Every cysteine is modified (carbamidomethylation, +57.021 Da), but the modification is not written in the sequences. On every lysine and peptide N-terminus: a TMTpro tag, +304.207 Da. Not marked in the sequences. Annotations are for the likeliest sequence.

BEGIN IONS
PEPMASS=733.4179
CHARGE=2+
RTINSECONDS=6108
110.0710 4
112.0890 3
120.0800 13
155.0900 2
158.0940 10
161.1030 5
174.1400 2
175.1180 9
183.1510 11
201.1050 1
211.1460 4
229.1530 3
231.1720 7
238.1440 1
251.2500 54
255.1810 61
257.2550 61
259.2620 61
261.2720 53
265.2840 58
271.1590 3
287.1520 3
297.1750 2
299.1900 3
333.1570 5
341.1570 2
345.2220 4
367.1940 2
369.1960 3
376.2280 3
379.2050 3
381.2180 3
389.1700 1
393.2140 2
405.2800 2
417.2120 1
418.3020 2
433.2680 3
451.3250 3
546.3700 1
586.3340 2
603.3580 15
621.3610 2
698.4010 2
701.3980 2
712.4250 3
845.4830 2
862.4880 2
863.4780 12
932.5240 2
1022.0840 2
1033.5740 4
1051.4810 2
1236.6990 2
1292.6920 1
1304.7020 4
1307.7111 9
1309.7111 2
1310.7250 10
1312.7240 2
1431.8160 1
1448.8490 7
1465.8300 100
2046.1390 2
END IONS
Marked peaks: 1465.8300 is precursor | 603.3580 is y(5) | 120.0800 is imm(F) | 863.4780 is b(5) | 158.0940 is y(1)-NH3 | 175.1180 is y(1) | 1033.5740 is y(9) | 433.2680 is b(1) | 586.3340 is y(5)-NH3 | 405.2800 is a(1) | 621.3610 is b(3) | 932.5240 is y(8) | 845.4830 is y(7)
Peptide call: QTSLEPIAFR - fairly confident, 90%
PTMs: only the fixed ones; Precursor mass error: -3.3 ppm; Bond coverage: 5 of 9; Order not shown by the fragments: L4-E5, P6-F9

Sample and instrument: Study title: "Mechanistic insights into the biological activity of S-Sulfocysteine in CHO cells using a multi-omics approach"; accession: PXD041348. The sample was obtained from Cricetulus griseus. Sample details: run type: fraction series; strain: CHO-K1 GS; material: cells; extract: tryptic peptides, high pH reversed-phase fraction; fraction: fraction 3. Digestion protease: trypsin. Acquisition was done on timsTOF Pro.